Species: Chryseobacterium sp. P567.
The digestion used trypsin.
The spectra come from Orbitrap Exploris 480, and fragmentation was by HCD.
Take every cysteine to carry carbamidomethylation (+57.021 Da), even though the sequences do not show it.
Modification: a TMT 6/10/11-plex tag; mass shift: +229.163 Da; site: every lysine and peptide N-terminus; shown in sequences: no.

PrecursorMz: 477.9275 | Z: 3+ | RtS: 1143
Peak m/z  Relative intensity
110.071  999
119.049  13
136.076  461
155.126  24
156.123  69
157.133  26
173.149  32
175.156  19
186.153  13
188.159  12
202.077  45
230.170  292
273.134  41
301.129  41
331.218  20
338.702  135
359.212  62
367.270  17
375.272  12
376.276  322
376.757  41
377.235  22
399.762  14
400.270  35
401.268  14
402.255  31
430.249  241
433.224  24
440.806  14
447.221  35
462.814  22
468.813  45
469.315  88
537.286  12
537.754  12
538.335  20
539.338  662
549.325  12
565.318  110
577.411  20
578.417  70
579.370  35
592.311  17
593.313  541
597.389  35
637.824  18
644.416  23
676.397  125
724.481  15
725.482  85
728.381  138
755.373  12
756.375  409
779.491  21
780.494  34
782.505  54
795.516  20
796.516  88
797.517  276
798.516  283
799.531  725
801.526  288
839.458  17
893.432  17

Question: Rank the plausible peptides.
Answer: EAYYHYK
Conf.: 0.99

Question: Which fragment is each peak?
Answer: immonium H at 110.071, immonium Y at 136.076, tag ion at 230.170, int(YH-CO) at 273.134, int(YH) at 301.129, a1 at 331.218, y3^2 at 338.702, b1 at 359.212, y1 at 376.276, a2 at 402.255, b2 at 430.249, b5^2 at 447.221, y6^2 at 537.286, y2 at 539.338, a3 at 565.318, b3 at 593.313, y3 at 676.397, a4 at 728.381, b4 at 756.375, y4 at 839.458, b5 at 893.432

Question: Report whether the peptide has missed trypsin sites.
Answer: No site was missed.